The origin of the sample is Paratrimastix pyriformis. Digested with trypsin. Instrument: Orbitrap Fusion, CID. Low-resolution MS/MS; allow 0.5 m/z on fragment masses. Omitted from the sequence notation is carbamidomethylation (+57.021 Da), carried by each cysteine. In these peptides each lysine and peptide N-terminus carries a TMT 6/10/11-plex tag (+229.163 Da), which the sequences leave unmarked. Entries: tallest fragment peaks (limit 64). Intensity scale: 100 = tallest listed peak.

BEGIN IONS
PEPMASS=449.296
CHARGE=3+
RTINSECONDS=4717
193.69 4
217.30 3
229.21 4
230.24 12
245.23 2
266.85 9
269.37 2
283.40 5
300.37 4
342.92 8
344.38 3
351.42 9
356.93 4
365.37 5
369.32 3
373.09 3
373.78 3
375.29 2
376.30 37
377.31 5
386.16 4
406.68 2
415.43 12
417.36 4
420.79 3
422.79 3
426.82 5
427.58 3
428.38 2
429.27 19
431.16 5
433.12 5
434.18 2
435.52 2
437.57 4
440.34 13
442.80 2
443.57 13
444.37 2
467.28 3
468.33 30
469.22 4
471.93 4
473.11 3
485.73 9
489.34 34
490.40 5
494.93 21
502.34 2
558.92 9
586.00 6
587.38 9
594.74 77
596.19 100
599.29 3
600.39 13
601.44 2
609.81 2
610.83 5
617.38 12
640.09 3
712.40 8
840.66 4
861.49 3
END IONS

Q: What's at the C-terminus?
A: K (lysine).

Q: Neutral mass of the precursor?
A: M = (m/z − 1.00728) × 3 = 1344.866 Da.

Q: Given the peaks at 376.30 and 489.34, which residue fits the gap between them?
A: The step is 113.04; leucine or isoleucine (L/I) has residue mass 113.08 and matches it.

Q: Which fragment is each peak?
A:
376.30  y1 +K
489.34  y2 +I
617.38  y3 +Q
861.49  y5 +PF
386.16  b1 +R
429.27  b5(2+)
485.73  b6(2+) +I
600.39  y3-17
468.33  b2-17
712.40  b4-17
443.57  prec-18(3+)
377.31  y1 isotope
469.22  b2-17 isotope
490.40  y2 isotope
601.44  y3-17 isotope

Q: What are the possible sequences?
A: RVPFQIK, probability 0.99

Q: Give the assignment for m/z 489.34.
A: At m/z 489.34 the ion is y2, which denotes the last 2 residues (IK), charge 1+.